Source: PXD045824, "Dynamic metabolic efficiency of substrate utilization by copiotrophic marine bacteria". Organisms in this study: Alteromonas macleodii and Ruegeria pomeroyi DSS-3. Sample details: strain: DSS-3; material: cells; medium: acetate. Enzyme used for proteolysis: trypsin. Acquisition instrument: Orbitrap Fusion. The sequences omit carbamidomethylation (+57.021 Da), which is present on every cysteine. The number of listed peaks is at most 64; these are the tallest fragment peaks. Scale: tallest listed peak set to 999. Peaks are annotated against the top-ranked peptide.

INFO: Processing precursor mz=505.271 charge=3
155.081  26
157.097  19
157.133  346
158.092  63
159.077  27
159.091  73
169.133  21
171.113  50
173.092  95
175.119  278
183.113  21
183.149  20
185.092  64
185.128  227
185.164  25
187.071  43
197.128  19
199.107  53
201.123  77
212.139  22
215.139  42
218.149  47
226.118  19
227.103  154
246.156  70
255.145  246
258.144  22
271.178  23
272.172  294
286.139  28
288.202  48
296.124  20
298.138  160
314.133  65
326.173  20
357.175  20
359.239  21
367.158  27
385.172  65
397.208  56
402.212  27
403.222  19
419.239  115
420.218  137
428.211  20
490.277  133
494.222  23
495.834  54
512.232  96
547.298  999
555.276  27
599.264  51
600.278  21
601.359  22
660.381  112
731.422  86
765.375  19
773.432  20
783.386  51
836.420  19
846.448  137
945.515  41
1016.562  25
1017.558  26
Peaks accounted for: [(547.30, "y5"), (157.13, "a2"), (272.17, "y2"), (175.12, "y1"), (255.15, "y2-17"), (185.13, "b2"), (298.14, "PEA internal"), (227.10, "PE internal"), (846.45, "y8"), (490.28, "y4"), (419.24, "y3"), (660.38, "y6"), (512.23, "PEAVD internal"), (731.42, "y7"), (201.12, "LS internal"), (385.17, "SPEA internal"), (314.13, "SPE internal"), (185.09, "SP internal"), (158.09, "y1-17"), (397.21, "PEAV internal"), (199.11, "PE-28 internal"), (783.39, "b8"), (171.11, "AV internal"), (187.07, "DA internal"), (945.52, "y9"), (286.14, "AVD internal"), (159.08, "DA-28 internal"), (402.21, "y3-17"), (183.11, "LS-18 internal"), (296.12, "SPE-18 internal"), (357.18, "AVDA internal"), (765.38, "b8-18"), (836.42, "b9-18"), (157.10, "SP-28 internal")]
What it could be:
1. ALSPEAVDAIGAFPR (near certain)
Mods: none
Chemical formula: C68H108N18O21
Theoretical neutral mass: 1512.7936 Da
Cleavages seen: 10 of 14
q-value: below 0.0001
Protein match: Pseudouridine synthase (rluD, Q5LTK6)
Residues: 289-303
Measured neutral mass: 1512.791 Da
Stretches of unproven order: A1-L2, S3-A6